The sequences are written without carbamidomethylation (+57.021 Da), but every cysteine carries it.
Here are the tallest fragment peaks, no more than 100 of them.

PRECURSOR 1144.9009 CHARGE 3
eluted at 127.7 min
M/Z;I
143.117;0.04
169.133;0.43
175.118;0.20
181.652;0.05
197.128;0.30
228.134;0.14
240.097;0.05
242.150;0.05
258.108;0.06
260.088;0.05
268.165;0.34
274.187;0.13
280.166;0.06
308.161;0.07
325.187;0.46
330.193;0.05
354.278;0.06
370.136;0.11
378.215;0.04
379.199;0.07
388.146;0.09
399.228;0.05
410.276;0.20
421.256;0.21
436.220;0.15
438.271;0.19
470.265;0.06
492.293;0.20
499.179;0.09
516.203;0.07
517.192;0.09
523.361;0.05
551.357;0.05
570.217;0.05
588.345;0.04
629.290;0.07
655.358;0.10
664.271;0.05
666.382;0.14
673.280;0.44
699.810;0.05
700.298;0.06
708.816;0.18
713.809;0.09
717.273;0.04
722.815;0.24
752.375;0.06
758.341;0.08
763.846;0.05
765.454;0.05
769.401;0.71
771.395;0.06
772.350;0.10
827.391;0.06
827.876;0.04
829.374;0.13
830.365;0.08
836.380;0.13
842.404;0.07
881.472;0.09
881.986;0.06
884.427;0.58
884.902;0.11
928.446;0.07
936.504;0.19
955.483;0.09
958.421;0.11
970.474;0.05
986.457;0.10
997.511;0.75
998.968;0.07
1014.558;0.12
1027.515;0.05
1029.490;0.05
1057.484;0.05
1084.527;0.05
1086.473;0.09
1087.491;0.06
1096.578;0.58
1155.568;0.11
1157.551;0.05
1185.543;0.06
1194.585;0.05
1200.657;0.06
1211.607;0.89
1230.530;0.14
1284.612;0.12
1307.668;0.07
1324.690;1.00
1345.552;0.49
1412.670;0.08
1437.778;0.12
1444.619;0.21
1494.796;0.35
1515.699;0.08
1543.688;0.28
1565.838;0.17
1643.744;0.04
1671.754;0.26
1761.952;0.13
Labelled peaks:
| m/z | ion |
|---|---|
| 169.133 | PV-CO internal |
| 175.118 | y1 |
| 197.128 | PV internal |
| 228.134 | VQ internal |
| 240.097 | GAE-H2O internal |
| 242.150 | AGI internal |
| 258.108 | GAE internal |
| 260.088 | b3 |
| 268.165 | PVA internal |
| 274.187 | y2 |
| 325.187 | VQP internal |
| 370.136 | b5-H2O |
| 388.146 | b5 |
| 421.256 | y3 |
| 438.271 | PVAGI internal |
| 492.293 | y4 |
| 499.179 | b6-H2O |
| 516.203 | REDD internal |
| 517.192 | b6 |
| 551.357 | PVAGIL internal |
| 570.217 | b7-H2O |
| 655.358 | y5 |
| 664.271 | b13-H2O++ |
| 673.280 | b13++ |
| 713.809 | b14-H2O++ |
| 717.273 | b8 |
| 722.815 | b14++ |
| 752.375 | y6-NH3 |
| 769.401 | y6 |
| 772.350 | b15++ |
| 836.380 | b16++ |
| 881.472 | y16++ |
| 884.427 | y7 |
| 884.902 | b17++ |
| 936.504 | y17-H2O++ |
| 986.457 | b10 |
| 997.511 | y8 |
| 1096.578 | y9 |
| 1194.585 | y10-NH3 |
| 1211.607 | y10 |
| 1230.530 | b12 |
| 1307.668 | y11-NH3 |
| 1324.690 | y11 |
| 1345.552 | b13 |
| 1437.778 | y12 |
| 1444.619 | b14 |
| 1494.796 | y13 |
| 1515.699 | a15 |
| 1543.688 | b15 |
| 1565.838 | y14 |
| 1643.744 | a16 |
| 1671.754 | b16 |
| 1761.952 | y16 |
ID: SGDGAEAELREDDVVQPVAGILDVLDNYAFVR
Match confidence: 99%
Modifications: none
Molecular formula: C149H234N40O53
Calculated monoisotopic mass: 3431.6845 Da
Intensity explained: 77%
Cleavages seen: 25 of 31
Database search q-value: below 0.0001
Protein match: Transcription termination factor Rho (rho, P9WHF3)
Position in protein: 209-240
Taxon: Mycobacterium tuberculosis

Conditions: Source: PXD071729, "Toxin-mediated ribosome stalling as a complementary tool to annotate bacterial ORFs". Sample species: Mycobacterium tuberculosis H37Rv. The protein sample was treated with trypsin for digestion. Instrument for these spectra: Orbitrap Eclipse.